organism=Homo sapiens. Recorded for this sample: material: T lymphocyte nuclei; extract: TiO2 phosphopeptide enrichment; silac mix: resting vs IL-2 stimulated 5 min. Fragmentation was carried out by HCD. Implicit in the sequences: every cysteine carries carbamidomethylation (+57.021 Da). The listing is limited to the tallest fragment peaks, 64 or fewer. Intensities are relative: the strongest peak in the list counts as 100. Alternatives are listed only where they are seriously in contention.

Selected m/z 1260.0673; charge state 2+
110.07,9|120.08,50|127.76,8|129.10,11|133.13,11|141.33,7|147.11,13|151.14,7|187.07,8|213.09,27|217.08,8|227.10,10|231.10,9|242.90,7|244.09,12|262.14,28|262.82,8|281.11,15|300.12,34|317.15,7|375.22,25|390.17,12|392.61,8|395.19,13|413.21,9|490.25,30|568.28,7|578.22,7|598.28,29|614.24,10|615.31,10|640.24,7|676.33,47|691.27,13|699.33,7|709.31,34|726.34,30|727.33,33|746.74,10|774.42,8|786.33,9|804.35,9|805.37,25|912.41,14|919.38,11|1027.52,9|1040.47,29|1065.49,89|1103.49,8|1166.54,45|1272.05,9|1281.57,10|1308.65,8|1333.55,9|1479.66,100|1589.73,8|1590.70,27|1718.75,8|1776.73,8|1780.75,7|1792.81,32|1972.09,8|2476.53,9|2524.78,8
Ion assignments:
147.11  y1 +K
262.14  y2 +D
375.22  y3 +L
490.25  y4 +D
676.33  y5 +W
805.37  y6 +E
1065.49  y8 +PY
1166.54  y9 +T
1281.57  y10 +D
1479.66  y12 +PT
804.35  y13++ +Q
1792.81  y15 +GQ
614.24  b7
727.33  b8 +L
912.41  b10 +GQ
1040.47  b11 +Q
129.10  y1-H2O
1589.73  y13-H2O
1590.70  y13-NH3
1718.75  y14-NH3
709.31  b8-H2O
699.33  a8
187.07  int GE
213.09  int PD
217.08  int TD
227.10  int EP
244.09  int GGE
300.12  int PDS
390.17  int PYE
413.21  int PDSL
598.28  int PDSLGQ
691.27  int PYEWD
Proposed peptides: {"AGGEPDSLGQQPTDTPYEWDLDK": "99%"}
Formula: C109H159N27O42 | Species: Homo sapiens | Precursor neutral mass: 2518.120 Da